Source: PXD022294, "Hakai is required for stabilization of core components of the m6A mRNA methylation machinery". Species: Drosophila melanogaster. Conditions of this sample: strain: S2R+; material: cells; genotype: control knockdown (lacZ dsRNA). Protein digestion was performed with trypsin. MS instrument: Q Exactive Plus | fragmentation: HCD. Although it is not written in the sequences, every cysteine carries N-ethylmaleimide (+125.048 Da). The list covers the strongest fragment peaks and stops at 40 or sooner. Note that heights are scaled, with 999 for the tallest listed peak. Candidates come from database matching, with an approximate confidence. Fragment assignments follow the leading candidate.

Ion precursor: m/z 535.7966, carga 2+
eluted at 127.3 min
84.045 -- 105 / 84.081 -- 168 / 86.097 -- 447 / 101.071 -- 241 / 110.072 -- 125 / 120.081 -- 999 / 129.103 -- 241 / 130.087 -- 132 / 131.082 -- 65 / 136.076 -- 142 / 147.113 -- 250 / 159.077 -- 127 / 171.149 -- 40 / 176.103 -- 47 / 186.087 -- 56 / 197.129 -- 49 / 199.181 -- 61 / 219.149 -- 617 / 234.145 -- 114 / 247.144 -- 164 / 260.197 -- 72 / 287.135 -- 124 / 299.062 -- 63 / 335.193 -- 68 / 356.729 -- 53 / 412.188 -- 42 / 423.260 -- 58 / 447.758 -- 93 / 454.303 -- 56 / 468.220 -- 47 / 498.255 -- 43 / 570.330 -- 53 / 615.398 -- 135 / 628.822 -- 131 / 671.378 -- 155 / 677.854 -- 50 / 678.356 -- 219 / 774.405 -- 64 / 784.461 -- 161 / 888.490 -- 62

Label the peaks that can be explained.
120.081 -> Imm-F, 86.097 -> Imm-L/I, 147.113 -> y1, 129.103 -> y1-H2O, 101.071 -> Imm-Q, 84.081 -> Imm-K-NH3, 784.461 -> y6, 671.378 -> y5, 136.076 -> Imm-Y, 130.087 -> y1-NH3, 159.077 -> b2, 287.135 -> b3, 84.045 -> Imm-Q-NH3, 447.758 -> y7-H2O++, 260.197 -> y2, 131.082 -> a2, 423.260 -> y3, 186.087 -> internal GQ, 570.330 -> y4, 412.188 -> internal TFY

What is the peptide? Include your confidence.
TGQITFYLK, probability 99%